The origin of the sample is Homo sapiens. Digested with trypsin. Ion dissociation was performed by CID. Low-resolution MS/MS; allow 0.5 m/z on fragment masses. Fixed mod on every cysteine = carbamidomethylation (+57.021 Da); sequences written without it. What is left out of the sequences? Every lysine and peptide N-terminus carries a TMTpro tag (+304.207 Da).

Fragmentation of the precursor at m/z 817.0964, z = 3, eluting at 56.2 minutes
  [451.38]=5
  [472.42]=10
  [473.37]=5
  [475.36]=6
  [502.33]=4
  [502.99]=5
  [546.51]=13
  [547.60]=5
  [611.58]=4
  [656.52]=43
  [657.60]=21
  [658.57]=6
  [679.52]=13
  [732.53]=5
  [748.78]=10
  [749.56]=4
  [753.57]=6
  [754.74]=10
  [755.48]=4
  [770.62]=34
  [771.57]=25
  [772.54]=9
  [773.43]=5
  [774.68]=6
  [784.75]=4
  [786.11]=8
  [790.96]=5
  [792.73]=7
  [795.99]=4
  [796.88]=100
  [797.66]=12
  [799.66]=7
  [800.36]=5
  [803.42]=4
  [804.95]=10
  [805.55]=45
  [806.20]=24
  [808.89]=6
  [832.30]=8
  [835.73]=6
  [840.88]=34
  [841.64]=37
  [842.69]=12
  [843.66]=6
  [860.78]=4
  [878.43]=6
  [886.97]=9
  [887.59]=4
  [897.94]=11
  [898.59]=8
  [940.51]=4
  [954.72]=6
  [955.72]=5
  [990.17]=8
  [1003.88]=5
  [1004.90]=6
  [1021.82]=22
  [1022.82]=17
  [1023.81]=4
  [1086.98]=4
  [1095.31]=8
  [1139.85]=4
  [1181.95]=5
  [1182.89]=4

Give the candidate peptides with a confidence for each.
* AGISTTSVCEGQIANPSPISR 99%

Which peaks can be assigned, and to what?
y4 472.42
y6 656.52
y7 770.62
y8 841.64
y9 954.72
y11 1139.85
b3 546.51
b6 835.73
b8 1021.82
b12^2+ 748.78
b13^2+ 804.95
b14^2+ 840.88
b15^2+ 897.94
y7-NH3 753.57
b3 iso1 547.60
y6 iso1 657.60
y8 iso1 842.69
b8 iso1 1022.82

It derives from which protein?
Protein FAM222B (FAM222B, Q8WU58), residues 280 to 300.